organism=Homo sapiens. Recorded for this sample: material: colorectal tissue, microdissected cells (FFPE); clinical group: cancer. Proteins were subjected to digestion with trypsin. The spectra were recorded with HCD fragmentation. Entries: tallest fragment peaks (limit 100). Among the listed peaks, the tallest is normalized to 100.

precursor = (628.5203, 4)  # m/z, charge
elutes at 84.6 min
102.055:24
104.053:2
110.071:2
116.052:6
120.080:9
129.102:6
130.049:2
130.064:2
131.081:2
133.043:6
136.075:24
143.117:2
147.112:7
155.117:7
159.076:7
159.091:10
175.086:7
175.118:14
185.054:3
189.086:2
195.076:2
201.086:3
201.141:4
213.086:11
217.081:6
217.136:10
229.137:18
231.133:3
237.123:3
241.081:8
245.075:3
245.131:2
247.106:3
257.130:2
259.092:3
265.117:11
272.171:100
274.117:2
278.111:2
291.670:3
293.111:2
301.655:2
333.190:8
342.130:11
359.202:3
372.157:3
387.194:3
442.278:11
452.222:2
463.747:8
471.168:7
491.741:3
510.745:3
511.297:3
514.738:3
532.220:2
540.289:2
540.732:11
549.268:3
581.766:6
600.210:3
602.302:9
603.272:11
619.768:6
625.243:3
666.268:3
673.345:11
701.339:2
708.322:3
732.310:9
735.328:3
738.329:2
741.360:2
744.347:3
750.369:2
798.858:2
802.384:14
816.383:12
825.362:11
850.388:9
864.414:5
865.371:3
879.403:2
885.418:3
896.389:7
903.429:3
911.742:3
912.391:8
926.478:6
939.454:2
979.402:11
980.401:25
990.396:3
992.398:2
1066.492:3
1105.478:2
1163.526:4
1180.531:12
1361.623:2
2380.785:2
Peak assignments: 272.171 y2+ | 136.075 immonium Y | 102.055 immonium E | 175.118 y1+ | 802.384 b7+ | 1180.531 b10+ | 603.272 y5+ | 673.345 b6+ | 442.278 b4+ | 342.130 int(PDE) | 120.080 b2-NH3++ | 602.302 b5+ | 732.310 y6+ | 471.168 int(PDEE) | 133.043 immonium C(cam) | 581.766 b10-H2O++ | 1163.526 b10-NH3+ | 666.268 y11++ | 1066.492 b9+ | 600.210 int(PDEEE) | 387.194 y3+ | 903.429 b8+ | 885.418 b8-H2O+ | 990.396 y8+ | 301.655 b5++ | 452.222 b8++
Shortlist:
1. RVSVC[Carbamidomethyl]AETYNPDEEEEDTDPR (0.99)
Modifications: carbamidomethylation on C5
Chemical formula: C101H155N29O44S
Calculated monoisotopic mass: 2510.0503 Da
Explained intensity: 46%
Bond coverage: 13 of 20
From protein: cAMP-dependent protein kinase type II-alpha regulatory subunit (PRKAR2A, P13861)
Position in protein: 97-117
Taxon: Homo sapiens